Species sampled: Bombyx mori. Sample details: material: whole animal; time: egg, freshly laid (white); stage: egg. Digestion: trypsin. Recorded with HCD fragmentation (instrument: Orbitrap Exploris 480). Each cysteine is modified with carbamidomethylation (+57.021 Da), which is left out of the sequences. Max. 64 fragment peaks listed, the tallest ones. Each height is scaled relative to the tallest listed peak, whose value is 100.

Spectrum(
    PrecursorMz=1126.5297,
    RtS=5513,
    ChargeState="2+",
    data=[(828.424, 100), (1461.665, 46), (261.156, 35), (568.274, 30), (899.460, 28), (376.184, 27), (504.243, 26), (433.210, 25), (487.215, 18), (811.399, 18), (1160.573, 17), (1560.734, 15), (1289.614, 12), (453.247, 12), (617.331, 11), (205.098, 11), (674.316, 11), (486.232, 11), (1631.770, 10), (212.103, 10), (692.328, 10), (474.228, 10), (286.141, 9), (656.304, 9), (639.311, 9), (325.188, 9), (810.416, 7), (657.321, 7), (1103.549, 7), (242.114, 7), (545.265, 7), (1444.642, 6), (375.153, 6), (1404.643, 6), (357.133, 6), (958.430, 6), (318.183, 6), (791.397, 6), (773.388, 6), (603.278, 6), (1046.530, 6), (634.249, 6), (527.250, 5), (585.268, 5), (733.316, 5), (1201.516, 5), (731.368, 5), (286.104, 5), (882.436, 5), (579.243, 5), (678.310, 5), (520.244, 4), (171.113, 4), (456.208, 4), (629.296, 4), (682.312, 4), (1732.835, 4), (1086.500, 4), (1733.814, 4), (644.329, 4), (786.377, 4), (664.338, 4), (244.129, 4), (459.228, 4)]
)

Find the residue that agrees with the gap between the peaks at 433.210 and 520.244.
That is a gap of 87.034, so it matches serine (S) (residue mass 87.032).

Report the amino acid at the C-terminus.
Lysine (K)

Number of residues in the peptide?
Number of residues: 22.

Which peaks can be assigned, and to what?
261.156 [y2]; 376.184 [y3]; 504.243 [y4]; 617.331 [y5]; 731.368 [y6]; 828.424 [y7]; 899.460 [y8]; 1046.530 [y9]; 1103.549 [y10]; 1160.573 [y11]; 1289.614 [y12]; 1404.643 [y13]; 1461.665 [y14]; 1560.734 [y15]; 1631.770 [y16]; 205.098 [b2]; 318.183 [b3]; 433.210 [b4]; 520.244 [b5]; 692.328 [b7]; 791.397 [b8]; 244.129 [y2-NH3]; 486.232 [y4-H2O]; 487.215 [y4-NH3]; 811.399 [y7-NH3]; 882.436 [y8-NH3]; 1444.642 [y14-NH3]; 603.278 [b6-H2O]; 674.316 [b7-H2O]; 773.388 [b8-H2O]; 171.113 [GL internal]; 212.103 [PN internal]; 286.141 [GLD internal]; 325.188 [PNI internal]; 375.153 [DSTA internal]; 453.247 [PNIQ internal]; 568.274 [PNIQN[+0.9840] internal]

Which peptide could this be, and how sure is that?
- FGLDSTAVGDEGGFAPNIQN[+0.9840]NK: probable

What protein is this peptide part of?
Enolase (100037426, A1YQ87), residues 200 to 221 (not unique: other genes encoding it, 2).